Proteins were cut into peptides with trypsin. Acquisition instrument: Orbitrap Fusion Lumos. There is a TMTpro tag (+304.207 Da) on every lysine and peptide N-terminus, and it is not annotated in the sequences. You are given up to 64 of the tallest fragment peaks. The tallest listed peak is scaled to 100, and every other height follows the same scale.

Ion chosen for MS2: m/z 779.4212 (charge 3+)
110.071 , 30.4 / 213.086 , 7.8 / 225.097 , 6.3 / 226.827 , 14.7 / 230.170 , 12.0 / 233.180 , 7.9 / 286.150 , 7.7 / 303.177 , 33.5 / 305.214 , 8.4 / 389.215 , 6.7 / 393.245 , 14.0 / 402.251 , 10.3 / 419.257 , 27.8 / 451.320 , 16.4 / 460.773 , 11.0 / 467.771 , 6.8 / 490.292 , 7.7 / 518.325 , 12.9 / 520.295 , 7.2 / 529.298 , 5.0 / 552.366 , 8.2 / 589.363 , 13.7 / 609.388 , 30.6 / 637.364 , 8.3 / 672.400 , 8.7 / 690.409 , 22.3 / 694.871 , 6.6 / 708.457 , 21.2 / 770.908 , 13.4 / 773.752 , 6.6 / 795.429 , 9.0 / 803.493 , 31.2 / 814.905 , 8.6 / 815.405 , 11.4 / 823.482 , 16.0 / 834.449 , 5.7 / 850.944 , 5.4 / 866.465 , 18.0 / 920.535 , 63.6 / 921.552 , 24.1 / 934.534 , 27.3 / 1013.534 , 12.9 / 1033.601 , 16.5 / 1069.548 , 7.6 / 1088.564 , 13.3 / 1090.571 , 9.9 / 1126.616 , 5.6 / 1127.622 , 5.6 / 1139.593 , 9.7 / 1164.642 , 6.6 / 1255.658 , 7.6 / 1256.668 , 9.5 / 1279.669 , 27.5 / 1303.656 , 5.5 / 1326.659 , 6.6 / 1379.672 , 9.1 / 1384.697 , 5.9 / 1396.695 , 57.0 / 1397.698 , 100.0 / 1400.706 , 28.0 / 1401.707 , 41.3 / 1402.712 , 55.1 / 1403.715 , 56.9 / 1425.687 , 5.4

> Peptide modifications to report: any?
No, there is none to report.

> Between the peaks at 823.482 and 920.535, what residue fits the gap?
The match is proline (P): gap 97.053, residue mass 97.053.

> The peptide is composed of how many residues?
16 residues.

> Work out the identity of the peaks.
451.32 -> y1 +K | 552.37 -> y2 +T | 609.39 -> y3 +G | 708.46 -> y4 +V | 823.48 -> y5 +D | 920.54 -> y6 +P | 460.77 -> y6(2+) | 529.30 -> y7(2+) +H | 1303.66 -> y9 +MD | 419.26 -> b1 +N | 518.33 -> b2 +V | 589.36 -> b3 +A | 690.41 -> b4 +T | 803.49 -> b5 +L | 934.53 -> b6 +M | 1033.60 -> b7 +V | 1164.64 -> b8 +M | 1279.67 -> b9 +D | 814.91 -> b12(2+) +HPD | 520.30 -> y7-H2O(2+) | 672.40 -> b4-H2O | 773.75 -> p-NH3(3+) | 213.09 -> int PD | 110.07 -> immonium H | 305.21 -> intact tag | 815.41 -> b12(2+) iso1

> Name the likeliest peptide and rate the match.
NVATLMVMDHPDVGTK
Confidence: almost certain, 99%
Likely also present: NAFSAAFLEQR [z=2] - 303.18 -> y2 | 490.29 -> b2 | 637.36 -> b3 | 795.43 -> b5 | 834.45 -> y7 | 866.47 -> b6 | 1013.53 -> b7 | 1126.62 -> b8 | 1255.66 -> b9